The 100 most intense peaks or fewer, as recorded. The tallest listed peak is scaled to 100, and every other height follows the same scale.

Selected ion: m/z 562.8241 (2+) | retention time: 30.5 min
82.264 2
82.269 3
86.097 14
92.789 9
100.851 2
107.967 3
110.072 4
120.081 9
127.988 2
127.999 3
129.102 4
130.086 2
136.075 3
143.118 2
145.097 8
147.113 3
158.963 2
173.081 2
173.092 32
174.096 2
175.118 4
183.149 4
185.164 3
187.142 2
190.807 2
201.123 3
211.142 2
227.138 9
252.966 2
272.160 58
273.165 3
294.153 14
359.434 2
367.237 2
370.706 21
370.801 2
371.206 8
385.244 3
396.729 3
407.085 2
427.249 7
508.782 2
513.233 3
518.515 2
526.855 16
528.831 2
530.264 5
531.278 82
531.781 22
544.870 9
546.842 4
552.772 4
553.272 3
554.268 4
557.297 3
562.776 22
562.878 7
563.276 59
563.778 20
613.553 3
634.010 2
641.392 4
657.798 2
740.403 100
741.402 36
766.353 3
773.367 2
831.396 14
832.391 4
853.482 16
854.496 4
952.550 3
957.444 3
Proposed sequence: TAVIPINGSPR 99%
Calculated monoisotopic mass: 1123.6350 Da | Share of listed intensity explained: 45% | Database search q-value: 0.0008 | Protein match: Retinoblastoma-associated protein (RB1, P06400) | Protein positions: 241-251 | Species: Homo sapiens | Order taken from the database: T1-A2, P5-I6, N7-S9
Peak labels:
ion	m/z
y1	175.118
y5	530.264
y7	740.403
y7^2+	370.706
y8^2+	427.249
y9	952.550
b2	173.092
b3	272.160
b4	385.244
b9	853.482
b4-H2O	367.237
a2	145.097
internal IP-CO	183.149
internal IP	211.142
immonium L/I	86.097
b2 M+1	174.096
b3 M+1	273.165
y7^2+ M+1	371.206
y7 M+1	741.402

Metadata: The sample is from Homo sapiens. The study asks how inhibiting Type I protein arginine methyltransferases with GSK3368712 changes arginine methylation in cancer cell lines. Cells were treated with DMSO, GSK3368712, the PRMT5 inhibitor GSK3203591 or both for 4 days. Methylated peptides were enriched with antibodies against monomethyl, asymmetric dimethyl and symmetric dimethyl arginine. Proteins were proteolysed with trypsin. Peptides were fragmented with HCD.